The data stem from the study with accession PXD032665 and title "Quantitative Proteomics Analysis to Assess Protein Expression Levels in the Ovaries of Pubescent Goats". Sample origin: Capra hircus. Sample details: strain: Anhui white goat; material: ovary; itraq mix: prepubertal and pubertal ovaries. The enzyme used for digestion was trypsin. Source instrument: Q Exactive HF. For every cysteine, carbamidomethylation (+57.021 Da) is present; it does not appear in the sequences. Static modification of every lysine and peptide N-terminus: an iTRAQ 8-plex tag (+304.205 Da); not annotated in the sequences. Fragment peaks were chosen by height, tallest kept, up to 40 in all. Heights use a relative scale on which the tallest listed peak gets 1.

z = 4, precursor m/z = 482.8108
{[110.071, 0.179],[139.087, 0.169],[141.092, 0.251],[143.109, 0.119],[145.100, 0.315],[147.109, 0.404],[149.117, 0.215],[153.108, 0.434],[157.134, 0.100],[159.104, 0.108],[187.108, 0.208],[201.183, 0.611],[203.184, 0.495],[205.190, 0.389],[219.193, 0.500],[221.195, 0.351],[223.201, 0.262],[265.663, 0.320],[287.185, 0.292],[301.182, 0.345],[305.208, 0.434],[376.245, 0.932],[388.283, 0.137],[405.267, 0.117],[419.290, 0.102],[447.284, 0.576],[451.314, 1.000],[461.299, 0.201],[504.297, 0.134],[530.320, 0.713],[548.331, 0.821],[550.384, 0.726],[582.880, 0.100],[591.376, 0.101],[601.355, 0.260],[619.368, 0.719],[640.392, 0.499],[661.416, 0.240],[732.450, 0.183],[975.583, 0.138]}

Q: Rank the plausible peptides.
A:
1. AATALKDVVK (0.99)

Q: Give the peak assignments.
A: [(305.21, "cleaved tag"), (376.25, "b1"), (419.29, "a2"), (447.28, "b2"), (451.31, "y1"), (530.32, "b3-18"), (548.33, "b3"), (550.38, "y2"), (582.88, "b6^2"), (591.38, "a4"), (601.36, "b4-18"), (619.37, "b4"), (640.39, "b7^2"), (661.42, "int. LKD"), (732.45, "b5")]

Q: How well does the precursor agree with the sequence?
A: Theory gives m/z 482.8131; the error is then -4.8 ppm.

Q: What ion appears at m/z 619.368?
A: m/z 619.368 is assigned as b4, that is, the first 4 residues (AATA), charge 1+.

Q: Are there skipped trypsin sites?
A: missed=1; after K6.